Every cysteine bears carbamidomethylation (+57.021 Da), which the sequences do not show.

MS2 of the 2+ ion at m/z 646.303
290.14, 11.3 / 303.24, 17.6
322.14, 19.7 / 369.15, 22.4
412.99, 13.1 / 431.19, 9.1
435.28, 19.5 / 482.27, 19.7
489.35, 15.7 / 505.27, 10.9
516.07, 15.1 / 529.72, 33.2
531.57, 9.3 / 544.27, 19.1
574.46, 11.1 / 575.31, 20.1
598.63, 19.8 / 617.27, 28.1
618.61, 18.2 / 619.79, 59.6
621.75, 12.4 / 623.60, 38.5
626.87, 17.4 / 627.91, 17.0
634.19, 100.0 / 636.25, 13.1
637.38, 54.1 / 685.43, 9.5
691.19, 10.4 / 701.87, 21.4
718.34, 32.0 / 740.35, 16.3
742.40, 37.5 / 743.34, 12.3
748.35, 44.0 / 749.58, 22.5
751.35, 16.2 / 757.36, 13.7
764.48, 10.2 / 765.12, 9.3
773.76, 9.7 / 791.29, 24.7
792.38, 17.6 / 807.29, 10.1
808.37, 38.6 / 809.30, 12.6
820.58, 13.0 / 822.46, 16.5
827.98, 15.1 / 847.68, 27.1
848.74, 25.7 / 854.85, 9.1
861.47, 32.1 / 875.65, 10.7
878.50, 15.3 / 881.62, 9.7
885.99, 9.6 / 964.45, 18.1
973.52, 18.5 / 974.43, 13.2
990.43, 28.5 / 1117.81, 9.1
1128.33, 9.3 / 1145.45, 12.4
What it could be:
- DGEELMQWGVK (0.99)
PTMs: none
Chemical formula: C56H86N14O19S
Calculated monoisotopic mass: 1290.5914 Da
Bonds covered: 7 of 10
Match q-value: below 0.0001
Source protein: Carbon monoxide dehydrogenase (acsE, A0A0U3EME7)
Location: 55-65
Residues whose order the peaks leave open: D1-E3, G9-V10
Fragment ions:
- y3, 303.24
- y4, 489.35
- y5, 617.27
- y6, 748.35
- y7, 861.47
- y8, 990.43
- b5, 544.27
- b10, 1145.45
- b4 or y7^2, 431.19
- precursor-18^2, 637.38

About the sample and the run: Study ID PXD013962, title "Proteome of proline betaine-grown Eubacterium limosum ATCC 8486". Taxonomy: Eubacterium limosum. Recorded for this sample: strain: ATCC 8486; material: cells; medium: defined medium with 50 mM proline betaine; treatment: growth substrate proline betaine. Proteolytic enzyme: trypsin. The instrument in this experiment was Orbitrap Fusion. Fragment m/z values are accurate only to about 0.5.